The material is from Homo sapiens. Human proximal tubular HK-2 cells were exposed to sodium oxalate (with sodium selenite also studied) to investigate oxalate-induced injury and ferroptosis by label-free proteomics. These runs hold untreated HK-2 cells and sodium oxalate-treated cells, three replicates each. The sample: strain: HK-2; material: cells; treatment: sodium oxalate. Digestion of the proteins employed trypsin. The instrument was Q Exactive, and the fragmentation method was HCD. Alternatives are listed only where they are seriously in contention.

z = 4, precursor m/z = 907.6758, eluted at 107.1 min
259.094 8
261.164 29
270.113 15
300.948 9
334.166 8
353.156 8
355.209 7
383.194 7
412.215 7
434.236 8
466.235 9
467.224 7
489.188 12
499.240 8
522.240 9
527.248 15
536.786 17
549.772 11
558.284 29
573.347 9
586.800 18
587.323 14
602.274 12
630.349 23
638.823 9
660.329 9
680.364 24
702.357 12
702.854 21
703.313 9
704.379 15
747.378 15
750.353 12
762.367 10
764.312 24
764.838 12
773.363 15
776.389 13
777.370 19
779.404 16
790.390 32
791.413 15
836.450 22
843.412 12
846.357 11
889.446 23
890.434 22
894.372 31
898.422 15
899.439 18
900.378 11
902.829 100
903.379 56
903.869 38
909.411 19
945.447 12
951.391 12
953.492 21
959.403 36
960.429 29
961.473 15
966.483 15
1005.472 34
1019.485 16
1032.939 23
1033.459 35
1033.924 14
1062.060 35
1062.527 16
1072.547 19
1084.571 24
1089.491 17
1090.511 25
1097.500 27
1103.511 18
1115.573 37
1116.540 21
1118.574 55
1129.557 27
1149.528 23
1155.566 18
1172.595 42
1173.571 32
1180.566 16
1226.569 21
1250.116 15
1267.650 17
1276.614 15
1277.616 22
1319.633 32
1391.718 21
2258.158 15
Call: LFPNSLDQTDMHGDSEYNIMFGPDIC(cam)GPGTK(carb)K
How sure: 30%
Next best: LFPNSLDQTDMHGDSEYNIMFGPDIC(cam)GPGTKK(carb), probability 5%
Positional isomers that this scan does not fully resolve.
What each peak is (first sequence):
* 261.164 = b2
* 270.113 = internal GPD
* 383.194 = internal GPDI
* 522.240 = internal YNIM
* 527.248 = internal PNSLD
* 549.772 = y10-NH3²⁺
* 558.284 = y10²⁺
* 573.347 = y5
* 586.800 = y11²⁺
* 630.349 = y6
* 660.329 = y12²⁺
* 773.363 = y7-NH3
* 790.390 = y7
* 894.372 = b16²⁺
* 898.422 = b8-NH3
* 1032.939 = b18²⁺
* 1089.491 = b19²⁺
* 1115.573 = y10
* 1155.566 = y11-NH3
* 1172.595 = y11
* 1319.633 = y12